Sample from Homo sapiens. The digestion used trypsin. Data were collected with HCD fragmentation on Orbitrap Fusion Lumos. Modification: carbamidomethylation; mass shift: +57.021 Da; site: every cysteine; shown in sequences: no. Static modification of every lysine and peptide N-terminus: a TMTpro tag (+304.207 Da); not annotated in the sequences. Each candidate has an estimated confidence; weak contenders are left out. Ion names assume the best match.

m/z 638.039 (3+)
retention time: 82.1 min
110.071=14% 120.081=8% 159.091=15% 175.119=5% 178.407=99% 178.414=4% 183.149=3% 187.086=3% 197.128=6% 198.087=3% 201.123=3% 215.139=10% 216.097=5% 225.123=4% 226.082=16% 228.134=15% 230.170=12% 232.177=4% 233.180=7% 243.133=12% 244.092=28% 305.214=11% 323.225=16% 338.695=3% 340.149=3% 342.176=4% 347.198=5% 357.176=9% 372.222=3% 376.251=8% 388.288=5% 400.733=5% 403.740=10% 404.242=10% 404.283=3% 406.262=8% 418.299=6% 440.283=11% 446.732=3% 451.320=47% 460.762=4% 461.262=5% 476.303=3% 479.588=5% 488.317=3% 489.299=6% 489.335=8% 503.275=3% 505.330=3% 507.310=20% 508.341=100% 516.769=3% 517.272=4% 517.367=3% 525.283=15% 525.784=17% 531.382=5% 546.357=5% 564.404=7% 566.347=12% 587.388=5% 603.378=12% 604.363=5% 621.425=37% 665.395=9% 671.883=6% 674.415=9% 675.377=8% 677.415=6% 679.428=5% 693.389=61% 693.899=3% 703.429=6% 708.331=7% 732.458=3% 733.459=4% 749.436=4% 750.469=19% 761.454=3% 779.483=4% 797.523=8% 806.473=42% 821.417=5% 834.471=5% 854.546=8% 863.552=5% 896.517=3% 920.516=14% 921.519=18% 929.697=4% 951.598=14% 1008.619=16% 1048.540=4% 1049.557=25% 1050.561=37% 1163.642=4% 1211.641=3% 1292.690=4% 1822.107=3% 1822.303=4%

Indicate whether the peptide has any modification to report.
No modification to report.

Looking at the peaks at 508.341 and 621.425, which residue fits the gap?
Gap 113.084: leucine or isoleucine (L/I), residue mass 113.084.

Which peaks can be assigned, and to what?
y1	451.320
y2	508.341
y3	621.425
y4	750.469
y5	863.552
b1	406.262
b2	507.310
b3	693.389
b4	806.473
b5	920.516
b6	1049.557
y4-H2O	732.458
b2-H2O	489.299
b3-H2O	675.377
a3	665.395
int INE	357.176
imm W	159.091
cleaved tag	305.214

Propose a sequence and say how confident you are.
TTWINELELGK
Posterior probability: 0.99

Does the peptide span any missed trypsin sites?
None.

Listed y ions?
y1, y2, y3, y4 and y5.

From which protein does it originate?
Fanconi anemia group J protein (BRIP1, Q9BX63), residues 1215 to 1225.